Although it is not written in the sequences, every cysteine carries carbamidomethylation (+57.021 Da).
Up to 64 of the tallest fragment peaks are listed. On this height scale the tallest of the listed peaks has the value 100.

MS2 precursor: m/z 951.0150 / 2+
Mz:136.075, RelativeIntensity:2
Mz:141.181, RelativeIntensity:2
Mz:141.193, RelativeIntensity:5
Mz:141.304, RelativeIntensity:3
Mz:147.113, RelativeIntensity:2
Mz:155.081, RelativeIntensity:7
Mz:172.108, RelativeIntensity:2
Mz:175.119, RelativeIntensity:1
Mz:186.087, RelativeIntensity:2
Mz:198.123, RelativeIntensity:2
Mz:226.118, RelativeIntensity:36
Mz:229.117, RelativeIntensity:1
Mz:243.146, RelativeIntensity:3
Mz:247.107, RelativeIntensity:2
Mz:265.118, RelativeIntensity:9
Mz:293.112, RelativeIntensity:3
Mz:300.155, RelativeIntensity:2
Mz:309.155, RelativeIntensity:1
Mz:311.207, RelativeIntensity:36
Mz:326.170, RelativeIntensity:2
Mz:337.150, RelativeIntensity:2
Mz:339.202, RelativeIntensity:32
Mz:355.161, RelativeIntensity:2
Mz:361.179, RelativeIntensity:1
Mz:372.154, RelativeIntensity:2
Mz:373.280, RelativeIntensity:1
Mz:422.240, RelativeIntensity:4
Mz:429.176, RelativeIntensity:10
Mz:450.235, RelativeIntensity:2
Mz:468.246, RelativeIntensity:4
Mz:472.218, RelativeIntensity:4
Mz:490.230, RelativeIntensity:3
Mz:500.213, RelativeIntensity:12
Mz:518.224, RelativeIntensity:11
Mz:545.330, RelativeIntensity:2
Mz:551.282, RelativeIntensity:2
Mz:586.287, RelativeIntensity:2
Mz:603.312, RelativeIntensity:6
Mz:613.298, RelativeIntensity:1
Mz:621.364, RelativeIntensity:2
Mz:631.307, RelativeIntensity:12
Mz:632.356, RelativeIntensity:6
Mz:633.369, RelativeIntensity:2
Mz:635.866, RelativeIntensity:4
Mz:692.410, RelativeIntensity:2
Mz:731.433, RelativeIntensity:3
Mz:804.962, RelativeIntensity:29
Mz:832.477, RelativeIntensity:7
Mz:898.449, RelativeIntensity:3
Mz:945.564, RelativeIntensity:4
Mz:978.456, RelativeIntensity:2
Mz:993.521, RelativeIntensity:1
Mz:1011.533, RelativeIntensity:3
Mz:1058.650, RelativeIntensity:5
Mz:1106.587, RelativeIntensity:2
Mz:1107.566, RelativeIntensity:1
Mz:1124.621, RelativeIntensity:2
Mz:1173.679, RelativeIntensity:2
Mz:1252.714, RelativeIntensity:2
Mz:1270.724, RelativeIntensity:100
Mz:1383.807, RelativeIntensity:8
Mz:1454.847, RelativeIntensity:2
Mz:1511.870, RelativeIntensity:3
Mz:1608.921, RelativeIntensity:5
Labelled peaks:
y1 +K	147.113
y3 +LI	373.280
y5 +GD	545.330
y6 +S	632.356
y7 +V	731.433
y8 +T	832.477
y9 +L	945.564
y10 +L	1058.650
y11 +D	1173.679
y12 +P	1270.724
y12++	635.866
y13 +I	1383.807
y13++	692.410
y14 +A	1454.847
y15 +G	1511.870
y16 +P	1608.921
y16++	804.962
b2 +EY	293.112
b5 +PGA	518.224
b6 +I	631.307
y12-H2O	1252.714
b3-H2O	372.154
b4-H2O	429.176
b5-H2O	500.213
b6-H2O	613.298
a2	265.118
a5	490.230
a6	603.312
internal PG	155.081
internal PGA	226.118
internal DL	229.117
internal IPD	326.170
internal PGAI	339.202
internal PGAIPD	551.282
immonium Y	136.075
Possible peptides:
1) EYPGAIPDLLTVSGDLIK: 0.99
Molecular formula: C87H141N19O28; Calculated mass: 1900.0193 Da; Error: -2.0 ppm; Intensity explained: 77%; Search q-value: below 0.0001; Observed mass: 1900.015 Da; Order taken from the database: E1-Y2, G14-D15

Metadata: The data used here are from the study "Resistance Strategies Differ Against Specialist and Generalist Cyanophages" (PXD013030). Conditions of this sample: organism: Synechococcus; treatment: cyanophage infection. Cleavage enzyme: trypsin. Instrument: Q Exactive, HCD.